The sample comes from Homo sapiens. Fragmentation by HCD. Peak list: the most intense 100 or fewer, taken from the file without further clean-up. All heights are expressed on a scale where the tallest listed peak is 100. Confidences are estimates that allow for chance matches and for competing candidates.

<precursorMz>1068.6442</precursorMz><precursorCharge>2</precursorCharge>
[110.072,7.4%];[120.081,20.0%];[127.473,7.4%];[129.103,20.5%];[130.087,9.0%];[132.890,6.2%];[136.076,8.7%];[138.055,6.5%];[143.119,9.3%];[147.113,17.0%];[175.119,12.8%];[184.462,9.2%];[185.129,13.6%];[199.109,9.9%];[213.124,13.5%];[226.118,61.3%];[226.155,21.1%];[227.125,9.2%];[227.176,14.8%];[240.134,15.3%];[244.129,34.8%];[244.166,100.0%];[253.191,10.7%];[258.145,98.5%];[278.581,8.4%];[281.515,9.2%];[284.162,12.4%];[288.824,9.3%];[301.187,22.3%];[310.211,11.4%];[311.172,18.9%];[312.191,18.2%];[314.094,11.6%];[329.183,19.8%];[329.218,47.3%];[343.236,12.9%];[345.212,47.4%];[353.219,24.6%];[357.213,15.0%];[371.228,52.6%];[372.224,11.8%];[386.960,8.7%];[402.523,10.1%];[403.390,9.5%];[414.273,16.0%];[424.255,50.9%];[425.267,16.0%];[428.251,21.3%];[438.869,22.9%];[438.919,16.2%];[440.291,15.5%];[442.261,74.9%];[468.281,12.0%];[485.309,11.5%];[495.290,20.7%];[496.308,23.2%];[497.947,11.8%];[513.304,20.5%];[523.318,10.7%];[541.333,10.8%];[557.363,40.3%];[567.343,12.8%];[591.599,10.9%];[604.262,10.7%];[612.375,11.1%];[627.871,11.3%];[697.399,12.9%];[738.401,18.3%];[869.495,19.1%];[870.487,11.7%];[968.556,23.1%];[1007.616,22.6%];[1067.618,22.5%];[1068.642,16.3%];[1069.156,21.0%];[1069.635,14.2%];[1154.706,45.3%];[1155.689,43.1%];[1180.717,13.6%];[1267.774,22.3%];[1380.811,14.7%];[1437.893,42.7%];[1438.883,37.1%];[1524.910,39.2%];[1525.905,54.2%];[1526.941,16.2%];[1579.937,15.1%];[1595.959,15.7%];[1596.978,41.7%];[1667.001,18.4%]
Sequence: VSGLLAASGLLFTHLVVLTPK - 0.99
Modified residues: none; Precursor error: +1.0 ppm; Source protein: Galactosylgalactosylxylosylprotein 3-beta-glucuronosyltransferase 3 (B3GAT3, O94766); Species: Homo sapiens; Precursor neutral mass: 2135.274 Da
Fragment assignments:
- 110.072: imm H
- 120.081: imm F
- 129.103: y1-H2O
- 130.087: y1-NH3
- 147.113: y1
- 226.118: b3-H2O
- 226.155: y2-H2O
- 240.134: int(SGL-H2O)
- 244.129: b3
- 244.166: y2
- 258.145: int(SGL)
- 312.191: int(LTP)
- 329.183: int(ASGL)
- 329.218: a4
- 345.212: y3
- 357.213: b4
- 371.228: int(SGLL)
- 440.291: y4-H2O
- 523.318: b6-H2O
- 541.333: b6
- 557.363: y5
- 612.375: b7
- 738.401: b9-H2O
- 869.495: b10
- 1007.616: y9
- 1068.642: precursor^2
- 1154.706: y10
- 1267.774: y11
- 1437.893: y13
- 1524.910: y14
- 1525.905: y14 isotope
- 1579.937: b16
- 1595.959: y15
- 1667.001: y16